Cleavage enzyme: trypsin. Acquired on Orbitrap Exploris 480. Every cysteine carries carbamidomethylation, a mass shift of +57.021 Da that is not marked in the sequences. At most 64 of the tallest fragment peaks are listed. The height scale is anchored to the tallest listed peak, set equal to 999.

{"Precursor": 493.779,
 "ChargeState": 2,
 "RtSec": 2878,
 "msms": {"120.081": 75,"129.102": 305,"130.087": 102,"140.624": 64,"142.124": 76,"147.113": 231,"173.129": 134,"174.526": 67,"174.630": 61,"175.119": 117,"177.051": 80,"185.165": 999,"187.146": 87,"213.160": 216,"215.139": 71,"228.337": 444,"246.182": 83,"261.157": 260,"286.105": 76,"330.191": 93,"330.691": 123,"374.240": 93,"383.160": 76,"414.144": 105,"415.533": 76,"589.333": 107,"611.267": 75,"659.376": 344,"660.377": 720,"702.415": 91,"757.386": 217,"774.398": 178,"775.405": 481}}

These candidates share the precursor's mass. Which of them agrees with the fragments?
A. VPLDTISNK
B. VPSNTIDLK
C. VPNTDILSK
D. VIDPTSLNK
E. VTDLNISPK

Answer: D

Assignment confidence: 99%
Interpreted peaks:
| m/z | ion |
|---|---|
| 129.102 | y1-18 |
| 130.087 | y1-17 |
| 147.113 | y1 |
| 185.165 | a2 |
| 213.160 | b2 |
| 261.157 | y2 |
| 330.191 | y6(2+) |
| 374.240 | y3 |
| 659.376 | y6 |
| 757.386 | y7-17 |
| 774.398 | y7 |